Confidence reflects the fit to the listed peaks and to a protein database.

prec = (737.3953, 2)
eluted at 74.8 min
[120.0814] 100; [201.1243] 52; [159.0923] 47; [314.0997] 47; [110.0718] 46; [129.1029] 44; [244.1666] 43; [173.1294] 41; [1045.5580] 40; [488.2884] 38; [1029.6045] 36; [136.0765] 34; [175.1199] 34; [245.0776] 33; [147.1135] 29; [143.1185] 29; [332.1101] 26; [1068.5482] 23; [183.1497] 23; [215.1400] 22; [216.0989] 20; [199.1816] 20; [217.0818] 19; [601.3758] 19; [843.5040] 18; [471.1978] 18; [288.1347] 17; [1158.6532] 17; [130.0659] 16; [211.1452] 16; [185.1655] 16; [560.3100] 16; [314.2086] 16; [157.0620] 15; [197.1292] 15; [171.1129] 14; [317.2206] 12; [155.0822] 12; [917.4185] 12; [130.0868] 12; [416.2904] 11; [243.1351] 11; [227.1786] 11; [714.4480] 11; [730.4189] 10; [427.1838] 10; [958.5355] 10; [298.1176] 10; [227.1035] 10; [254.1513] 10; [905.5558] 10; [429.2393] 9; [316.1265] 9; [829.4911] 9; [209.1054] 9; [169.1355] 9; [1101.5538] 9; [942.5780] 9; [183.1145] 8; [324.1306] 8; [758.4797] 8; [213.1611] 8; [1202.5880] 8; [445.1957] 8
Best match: DESISVIELPFPK
Assignment confidence: 99%
Mods: none
Monoisotopic mass: 1472.7763 Da
Share of listed intensity explained: 38%
Backbone bonds with an ion: 10 of 12
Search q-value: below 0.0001
Labelled peaks: {"120.0814": "imm. F", "129.1029": "y1-H2O", "130.0868": "y1-NH3", "147.1135": "y1", "217.0818": "a2", "244.1666": "y2", "245.0776": "b2", "314.0997": "b3-H2O", "332.1101": "b3", "427.1838": "b4-H2O", "429.2393": "SVIE internal", "445.1957": "b4", "488.2884": "y4", "601.3758": "y5", "730.4189": "y6", "843.5040": "y7", "942.5780": "y8", "1029.6045": "y9"}

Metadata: Enzymatic digestion was performed using trypsin. Spectra were acquired by HCD fragmentation.